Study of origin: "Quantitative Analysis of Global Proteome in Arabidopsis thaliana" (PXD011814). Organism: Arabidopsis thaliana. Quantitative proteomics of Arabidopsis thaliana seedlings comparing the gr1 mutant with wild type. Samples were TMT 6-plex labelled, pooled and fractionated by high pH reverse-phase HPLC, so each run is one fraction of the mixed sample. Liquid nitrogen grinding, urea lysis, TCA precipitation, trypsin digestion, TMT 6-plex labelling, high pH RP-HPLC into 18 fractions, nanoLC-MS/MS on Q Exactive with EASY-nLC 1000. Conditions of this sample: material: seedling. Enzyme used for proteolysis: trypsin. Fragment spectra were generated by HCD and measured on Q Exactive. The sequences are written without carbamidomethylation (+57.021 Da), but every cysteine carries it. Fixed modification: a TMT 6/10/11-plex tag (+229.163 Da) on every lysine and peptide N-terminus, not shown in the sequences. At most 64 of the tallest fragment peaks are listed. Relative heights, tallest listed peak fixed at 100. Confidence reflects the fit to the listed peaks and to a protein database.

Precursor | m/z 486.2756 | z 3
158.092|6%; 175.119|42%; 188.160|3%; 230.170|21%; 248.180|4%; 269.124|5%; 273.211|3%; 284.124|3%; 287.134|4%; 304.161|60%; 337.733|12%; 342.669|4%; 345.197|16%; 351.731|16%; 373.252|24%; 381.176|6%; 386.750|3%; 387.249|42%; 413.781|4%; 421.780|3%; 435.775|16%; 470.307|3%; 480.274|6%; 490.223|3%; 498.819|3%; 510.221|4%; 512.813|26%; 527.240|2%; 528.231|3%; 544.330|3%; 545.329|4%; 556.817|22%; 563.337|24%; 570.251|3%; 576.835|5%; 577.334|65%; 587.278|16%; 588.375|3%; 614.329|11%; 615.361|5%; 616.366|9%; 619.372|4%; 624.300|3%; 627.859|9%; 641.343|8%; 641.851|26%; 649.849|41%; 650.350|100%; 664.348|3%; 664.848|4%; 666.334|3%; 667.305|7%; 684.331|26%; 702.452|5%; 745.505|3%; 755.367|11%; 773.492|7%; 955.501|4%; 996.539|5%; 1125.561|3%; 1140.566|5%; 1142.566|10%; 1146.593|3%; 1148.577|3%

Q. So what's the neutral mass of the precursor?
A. 1455.805 Da, from (m/z − 1.00728) × 3.

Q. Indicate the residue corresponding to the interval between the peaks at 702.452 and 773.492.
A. The peaks are 71.040 apart, matching alanine (A) with residue mass 71.037.

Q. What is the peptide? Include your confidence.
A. DKAPPGEER
Confidence in the match: 99%

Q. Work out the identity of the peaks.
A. y1-NH3 = 158.092; y1 = 175.119; tag ion = 230.170; int PGE = 284.124; y2-NH3 = 287.134; y2 = 304.161; y6++ = 342.669; b1 = 345.197; b2++ = 351.731; int PPGE = 381.176; b3++ = 387.249; b4++ = 435.775; prec-H2O+++ = 480.274; y4 = 490.223; int PPGEE = 510.221; b6++ = 512.813; y8++ = 556.817; y5-NH3 = 570.251; b7++ = 577.334; y5 = 587.278; b8++ = 641.851; y6-NH3 = 667.305; y6 = 684.331; b2 = 702.452; y7 = 755.367; b3 = 773.492

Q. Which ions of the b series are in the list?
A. b1, b2, b3, b4, b6, b7 and b8.

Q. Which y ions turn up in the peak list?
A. y1, y2, y4, y5, y6, y7 and y8.

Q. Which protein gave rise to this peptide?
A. Uncharacterized protein At2g36145 (At2g36145, Q67XT7), residues 162 to 170 (not unique: other genes encoding it, 1).

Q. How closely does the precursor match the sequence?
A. The m/z should be 486.2769 in theory, so the error is -2.6 ppm.